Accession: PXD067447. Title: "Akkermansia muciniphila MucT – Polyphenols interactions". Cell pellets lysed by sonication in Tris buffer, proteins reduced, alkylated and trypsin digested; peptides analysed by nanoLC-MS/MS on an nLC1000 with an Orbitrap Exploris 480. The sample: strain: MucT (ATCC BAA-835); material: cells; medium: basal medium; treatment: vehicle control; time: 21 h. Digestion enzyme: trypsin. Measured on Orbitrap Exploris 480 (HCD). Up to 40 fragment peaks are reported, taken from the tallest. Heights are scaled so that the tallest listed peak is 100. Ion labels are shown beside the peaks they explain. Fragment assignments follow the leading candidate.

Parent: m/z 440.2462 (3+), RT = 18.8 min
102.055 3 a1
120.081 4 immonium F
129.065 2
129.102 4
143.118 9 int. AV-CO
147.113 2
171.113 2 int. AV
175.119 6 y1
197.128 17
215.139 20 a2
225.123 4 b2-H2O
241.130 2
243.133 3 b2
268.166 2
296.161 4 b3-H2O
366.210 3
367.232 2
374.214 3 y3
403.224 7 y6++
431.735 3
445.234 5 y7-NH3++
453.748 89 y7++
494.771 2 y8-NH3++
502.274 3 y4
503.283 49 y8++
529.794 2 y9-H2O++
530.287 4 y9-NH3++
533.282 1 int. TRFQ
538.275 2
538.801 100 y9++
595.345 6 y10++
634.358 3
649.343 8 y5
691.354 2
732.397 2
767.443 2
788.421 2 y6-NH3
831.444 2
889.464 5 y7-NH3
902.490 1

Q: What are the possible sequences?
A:
1. ELAVTRFQQAR (0.99)

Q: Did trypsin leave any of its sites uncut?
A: The count is 1, after R6.

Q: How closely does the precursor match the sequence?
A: Theoretical m/z 440.2457; mass error +1.1 ppm.

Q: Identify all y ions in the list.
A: y1, y3, y4, y5, y6, y7, y8, y9 and y10.

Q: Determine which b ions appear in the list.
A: b2.